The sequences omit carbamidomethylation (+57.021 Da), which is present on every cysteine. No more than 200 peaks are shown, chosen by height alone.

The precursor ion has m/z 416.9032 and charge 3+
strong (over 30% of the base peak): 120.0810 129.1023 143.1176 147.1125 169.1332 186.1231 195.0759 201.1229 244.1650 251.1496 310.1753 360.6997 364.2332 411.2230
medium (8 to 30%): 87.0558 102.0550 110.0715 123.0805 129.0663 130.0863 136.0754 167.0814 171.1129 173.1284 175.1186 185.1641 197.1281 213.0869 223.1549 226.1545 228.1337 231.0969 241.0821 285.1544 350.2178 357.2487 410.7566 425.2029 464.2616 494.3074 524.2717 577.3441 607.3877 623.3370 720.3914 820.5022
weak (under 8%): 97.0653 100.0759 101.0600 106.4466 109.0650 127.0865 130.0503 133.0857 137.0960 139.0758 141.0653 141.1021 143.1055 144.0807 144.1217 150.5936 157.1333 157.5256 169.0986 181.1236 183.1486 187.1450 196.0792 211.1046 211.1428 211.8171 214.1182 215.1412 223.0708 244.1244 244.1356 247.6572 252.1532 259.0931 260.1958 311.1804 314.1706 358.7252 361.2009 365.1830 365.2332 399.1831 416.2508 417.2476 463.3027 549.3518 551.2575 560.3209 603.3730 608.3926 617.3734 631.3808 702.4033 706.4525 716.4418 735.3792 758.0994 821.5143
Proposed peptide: EEGLNVIHLPK
Conf.: 99%
Monoisotopic mass: 1247.6874 Da
Explained intensity: 37%
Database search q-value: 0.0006
Fragment matches: imm N = 87.0558, a1 = 102.0550, imm H = 110.0715, y1-18 = 129.1023, y1-17 = 130.0863, y1 = 147.1125, y2-18 = 226.1545, a2 = 231.0969, b2-18 = 241.0821, y2 = 244.1650, y4^2 = 247.6572, b2 = 259.0931, int(GLN) = 285.1544, int(VIH) = 350.2178, y3 = 357.2487, int(IHL) = 364.2332, int(IHL) iso1 = 365.2332, y7^2 = 410.7566, prec-17^3 = 411.2230, int(VIHL) = 463.3027, int(NVIH) = 464.2616, y4 = 494.3074, y5 = 607.3877, y5 iso1 = 608.3926, y6 = 706.4525, y7 = 820.5022, y7 iso1 = 821.5143

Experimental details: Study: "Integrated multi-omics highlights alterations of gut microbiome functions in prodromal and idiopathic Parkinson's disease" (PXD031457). Sample details: organism: human gut metagenome; material: feces. Cleaved with trypsin. The experiment used Q Exactive HF as its mass spectrometer.